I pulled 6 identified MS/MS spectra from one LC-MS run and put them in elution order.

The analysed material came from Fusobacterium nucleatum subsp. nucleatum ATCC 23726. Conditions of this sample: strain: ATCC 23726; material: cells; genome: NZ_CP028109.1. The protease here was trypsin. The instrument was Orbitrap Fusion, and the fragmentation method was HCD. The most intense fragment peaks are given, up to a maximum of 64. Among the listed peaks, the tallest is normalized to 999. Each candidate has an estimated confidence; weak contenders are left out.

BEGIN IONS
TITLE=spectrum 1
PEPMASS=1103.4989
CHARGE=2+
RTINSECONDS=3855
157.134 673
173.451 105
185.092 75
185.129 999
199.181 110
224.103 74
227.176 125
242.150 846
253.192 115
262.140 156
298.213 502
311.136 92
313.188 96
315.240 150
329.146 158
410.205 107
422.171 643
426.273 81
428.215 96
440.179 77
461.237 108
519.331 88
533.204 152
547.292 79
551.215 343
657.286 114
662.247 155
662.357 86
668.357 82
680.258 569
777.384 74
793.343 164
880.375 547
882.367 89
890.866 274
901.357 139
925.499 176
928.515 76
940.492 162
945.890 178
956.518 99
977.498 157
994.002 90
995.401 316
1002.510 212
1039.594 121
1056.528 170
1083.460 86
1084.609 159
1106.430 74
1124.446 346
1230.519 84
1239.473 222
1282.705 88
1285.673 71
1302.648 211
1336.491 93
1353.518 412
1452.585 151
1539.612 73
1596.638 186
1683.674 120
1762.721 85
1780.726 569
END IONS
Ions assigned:
157.134 a2
185.092 internal PS
185.129 b2
199.181 internal II-CO
227.176 internal II
242.150 internal IQ
262.140 y2
298.213 b3
329.146 internal VND
422.171 y3
426.273 b4
428.215 internal PSGSV
533.204 y4-H2O
551.215 y4
662.247 y5-H2O
680.258 y5
793.343 y6
880.375 y7
890.866 y16++
945.890 y17-H2O++
995.401 y8
1106.430 y9-H2O
1124.446 y9
1239.473 y10
1336.491 y11-NH3
1353.518 y11
1452.585 y12
1539.612 y13
1596.638 y14
1683.674 y15
1762.721 y16-H2O
1780.726 y16
Call: AIIQPSGSVNDEDSIEEC[Carbamidomethyl]DK (very high)
Elemental formula: C89H144N24O39S
Precursor error: +4.0 ppm
Measured neutral mass: 2204.983 Da

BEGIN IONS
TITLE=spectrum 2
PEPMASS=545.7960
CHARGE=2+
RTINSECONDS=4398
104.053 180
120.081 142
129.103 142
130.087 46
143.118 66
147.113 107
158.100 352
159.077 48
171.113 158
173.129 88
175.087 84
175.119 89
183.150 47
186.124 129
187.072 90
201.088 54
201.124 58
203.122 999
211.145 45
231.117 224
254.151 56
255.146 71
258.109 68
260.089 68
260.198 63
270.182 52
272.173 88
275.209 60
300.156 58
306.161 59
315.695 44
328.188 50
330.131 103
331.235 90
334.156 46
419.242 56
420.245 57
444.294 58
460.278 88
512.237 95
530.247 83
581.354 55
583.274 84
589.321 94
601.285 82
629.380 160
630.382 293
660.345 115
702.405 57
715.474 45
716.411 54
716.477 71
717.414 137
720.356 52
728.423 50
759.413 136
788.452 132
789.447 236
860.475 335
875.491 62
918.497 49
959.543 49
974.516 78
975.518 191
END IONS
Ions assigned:
104.053 M immonium
129.103 y1-H2O
130.087 y1-NH3
147.113 y1
203.122 a2
231.117 b2
260.198 y2
330.131 internal EEA
331.235 y3
460.278 y4
589.321 y5
702.405 y6
860.475 y8
959.543 y9
Call: MVASIEEAIK (very high)
Elemental formula: C47H83N11O16S
Precursor error: +3.2 ppm
Measured neutral mass: 1089.577 Da

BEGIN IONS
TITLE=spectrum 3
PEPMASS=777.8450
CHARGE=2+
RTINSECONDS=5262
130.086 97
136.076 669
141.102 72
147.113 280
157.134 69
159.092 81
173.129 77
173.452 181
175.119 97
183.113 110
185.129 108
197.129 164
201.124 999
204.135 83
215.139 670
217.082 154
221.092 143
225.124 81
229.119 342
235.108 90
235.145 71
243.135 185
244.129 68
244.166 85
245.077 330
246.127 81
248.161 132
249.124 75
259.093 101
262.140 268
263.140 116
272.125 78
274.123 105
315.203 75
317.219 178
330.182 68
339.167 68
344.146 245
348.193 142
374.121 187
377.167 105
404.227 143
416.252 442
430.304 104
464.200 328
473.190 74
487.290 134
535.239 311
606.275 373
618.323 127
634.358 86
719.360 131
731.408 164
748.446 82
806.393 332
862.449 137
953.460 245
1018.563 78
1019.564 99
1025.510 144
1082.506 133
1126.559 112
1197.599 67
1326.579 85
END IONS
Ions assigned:
130.086 y1-NH3
147.113 y1
201.124 a2
229.119 b2
244.129 y2-H2O
262.140 y2
330.182 internal FSL-H2O
344.146 b3
348.193 internal FSL
374.121 internal DEE
377.167 y3
464.200 y4
473.190 b4
535.239 y5
606.275 y6
719.360 y7
806.393 y8
953.460 y9
1082.506 y10
1326.579 y12
Call: DLDEEFSLAASDDK (very high)
Elemental formula: C65H99N15O29
Precursor error: +1.4 ppm
Measured neutral mass: 1553.675 Da
Probable second peptide in the scan: EIYGADGVIFAPATK (2+), giving b2 243.135, y2 248.161, y4 416.252, y5 487.290, y6 634.358, y10 1018.563

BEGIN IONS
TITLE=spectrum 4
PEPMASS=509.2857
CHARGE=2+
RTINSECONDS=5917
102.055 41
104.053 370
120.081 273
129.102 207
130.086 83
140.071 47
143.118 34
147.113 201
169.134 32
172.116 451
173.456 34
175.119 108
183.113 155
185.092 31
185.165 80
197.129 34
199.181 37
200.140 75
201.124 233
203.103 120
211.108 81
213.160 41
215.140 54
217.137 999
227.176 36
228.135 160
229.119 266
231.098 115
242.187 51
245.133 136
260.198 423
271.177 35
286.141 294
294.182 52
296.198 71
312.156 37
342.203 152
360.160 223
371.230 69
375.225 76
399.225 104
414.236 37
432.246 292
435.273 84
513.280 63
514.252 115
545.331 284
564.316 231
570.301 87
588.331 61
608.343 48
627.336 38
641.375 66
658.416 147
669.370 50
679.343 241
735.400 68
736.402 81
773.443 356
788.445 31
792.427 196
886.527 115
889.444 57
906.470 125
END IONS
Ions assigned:
104.053 M immonium
129.102 y1-H2O
130.086 y1-NH3
147.113 y1
199.181 internal II-CO
201.124 internal LD-CO
217.137 a2
227.176 internal II
229.119 internal LD
242.187 y2-H2O
245.133 b2
260.198 y2
286.141 internal IGD
342.203 internal LDI
360.160 b3
375.225 y3
399.225 internal DIIG
414.236 y4-H2O
432.246 y4
545.331 y5
658.416 y6
773.443 y7
886.527 y8
Call: MLDIIGDLK (very high)
Elemental formula: C45H80N10O14S
Precursor error: -0.8 ppm
Measured neutral mass: 1016.557 Da
Probable second peptide in the scan: LNIDEFIR (2+), giving y1 175.119, b2 228.135, y3 435.273, y4 564.316, y5 679.343, y6 792.427, y7 906.470

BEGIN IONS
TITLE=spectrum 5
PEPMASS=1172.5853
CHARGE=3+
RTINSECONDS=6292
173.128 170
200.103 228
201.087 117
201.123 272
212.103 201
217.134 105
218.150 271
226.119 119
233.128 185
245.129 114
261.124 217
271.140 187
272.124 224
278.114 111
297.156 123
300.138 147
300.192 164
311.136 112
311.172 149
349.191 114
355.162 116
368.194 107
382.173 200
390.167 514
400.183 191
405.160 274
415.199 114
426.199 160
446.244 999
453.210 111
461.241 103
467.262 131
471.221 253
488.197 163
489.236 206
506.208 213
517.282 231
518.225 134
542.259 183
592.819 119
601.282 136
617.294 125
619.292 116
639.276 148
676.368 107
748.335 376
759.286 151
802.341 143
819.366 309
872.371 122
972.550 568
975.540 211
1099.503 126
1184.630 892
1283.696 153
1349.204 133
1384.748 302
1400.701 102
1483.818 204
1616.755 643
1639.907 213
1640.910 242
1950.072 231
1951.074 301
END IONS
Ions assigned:
200.103 b3
201.123 y2-NH3
218.150 y2
271.140 b4
272.124 internal AAE
300.192 internal VVT
311.172 internal PNV
368.194 internal PNVG
382.173 b5-H2O
400.183 b5
405.160 internal PFC[Carbamidomethyl]
453.210 b6-H2O
467.262 internal PNVGV
471.221 b6
506.208 internal PFC[Carbamidomethyl]T
542.259 b7
592.819 y10++
619.292 internal PFC[Carbamidomethyl]TI
639.276 b8-NH3
748.335 internal PFC[Carbamidomethyl]TIE
802.341 b9-NH3
819.366 b9
972.550 y8
975.540 y18++
1184.630 y10
1283.696 y11
1349.204 y24++
1384.748 y12
1483.818 y13
1639.907 y15
1640.910 y15 13C
1950.072 y18
1951.074 y18 13C
Call: AGAAEAANYPFC[Carbamidomethyl]TIEPNVGVVTVPDERLNELAK (high)
Elemental formula: C154H243N41O51S
Precursor error: -1.8 ppm
Measured neutral mass: 3514.734 Da

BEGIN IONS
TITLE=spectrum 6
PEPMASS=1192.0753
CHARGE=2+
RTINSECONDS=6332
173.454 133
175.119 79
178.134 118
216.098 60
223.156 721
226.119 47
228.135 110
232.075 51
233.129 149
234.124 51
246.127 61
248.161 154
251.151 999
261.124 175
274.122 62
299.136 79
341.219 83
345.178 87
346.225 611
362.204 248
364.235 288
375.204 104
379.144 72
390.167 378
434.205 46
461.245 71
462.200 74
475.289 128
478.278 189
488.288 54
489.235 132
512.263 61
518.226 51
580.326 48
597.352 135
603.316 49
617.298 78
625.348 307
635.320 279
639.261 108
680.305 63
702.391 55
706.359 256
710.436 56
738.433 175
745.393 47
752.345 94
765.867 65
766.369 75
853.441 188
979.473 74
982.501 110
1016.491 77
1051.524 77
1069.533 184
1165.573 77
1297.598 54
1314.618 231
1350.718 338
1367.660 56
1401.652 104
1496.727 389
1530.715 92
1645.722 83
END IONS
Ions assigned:
216.098 internal NT
223.156 a2
228.135 internal IN
232.075 internal AC[Carbamidomethyl]
246.127 internal C[Carbamidomethyl]I-CO
248.161 y2
251.151 b2
274.122 internal C[Carbamidomethyl]I
299.136 internal PSN
341.219 internal LIN
345.178 y3-NH3
346.225 b3-H2O
362.204 y3
364.235 b3
375.204 internal INF
379.144 internal FAC[Carbamidomethyl]
462.200 internal PSNY
475.289 y4
478.278 b4
488.288 internal LINF
597.352 a5
625.348 b5
635.320 y5
680.305 internal PSNYFA
706.359 y6
710.436 a6
738.433 b6
765.867 b13++
766.369 b13++ 13C
982.501 b8
1016.491 y8
1051.524 b9-H2O
1069.533 b9
1297.598 y11-NH3
1314.618 y11
1367.660 b12
1401.652 y12
1530.715 b13
1645.722 y14
Call: HLINFIDESPSNYFAC[Carbamidomethyl]INTK (very high)
Elemental formula: C107H159N27O33S
Precursor error: +1.9 ppm
Measured neutral mass: 2382.136 Da